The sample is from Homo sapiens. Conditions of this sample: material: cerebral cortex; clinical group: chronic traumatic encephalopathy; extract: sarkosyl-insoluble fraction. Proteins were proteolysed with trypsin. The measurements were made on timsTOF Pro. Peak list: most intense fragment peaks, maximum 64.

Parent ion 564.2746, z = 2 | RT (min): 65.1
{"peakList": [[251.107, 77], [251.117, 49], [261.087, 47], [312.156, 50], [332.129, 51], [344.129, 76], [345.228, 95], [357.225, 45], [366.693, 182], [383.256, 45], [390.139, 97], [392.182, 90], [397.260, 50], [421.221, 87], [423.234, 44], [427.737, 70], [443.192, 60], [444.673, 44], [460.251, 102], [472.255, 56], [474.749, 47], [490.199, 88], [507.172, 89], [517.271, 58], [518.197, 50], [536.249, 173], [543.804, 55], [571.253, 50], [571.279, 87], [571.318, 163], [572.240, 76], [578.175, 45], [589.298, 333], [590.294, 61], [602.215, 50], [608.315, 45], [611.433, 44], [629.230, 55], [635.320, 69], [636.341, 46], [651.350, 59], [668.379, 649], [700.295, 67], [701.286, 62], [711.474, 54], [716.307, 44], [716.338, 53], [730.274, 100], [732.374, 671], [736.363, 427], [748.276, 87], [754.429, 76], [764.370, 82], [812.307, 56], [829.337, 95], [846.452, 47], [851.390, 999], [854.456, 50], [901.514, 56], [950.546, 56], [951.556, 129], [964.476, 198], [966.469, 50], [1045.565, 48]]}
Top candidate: YLDFEDLGR, probability 99%
Chemical formula: C51H74N12O17; Calculated mass: 1126.5295 Da; Matched intensity: 33%; Bonds covered: 6 of 8; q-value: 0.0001; Source protein: Cholesterol 24-hydroxylase (CYP46A1, Q9Y6A2); Organism: Homo sapiens; Neutral mass: 1126.535 Da; Order not fixed by the main ion series: L7-R9
What each peak is: y3 = 345.228 | b3 = 392.182 | y4 = 460.251 | DFED internal = 507.172 | y5-H2O = 571.279 | y5 = 589.298 | y6 = 736.363 | y7 = 851.390 | y8 = 964.476
Likely also present: GAEEMETVIPVDVM[+15.9949]R, charge 3, m/z 564.61; its peaks: y3 = 421.221 | y4 = 536.249 | y5 = 635.320 | y6 = 732.374 | y9 = 1045.565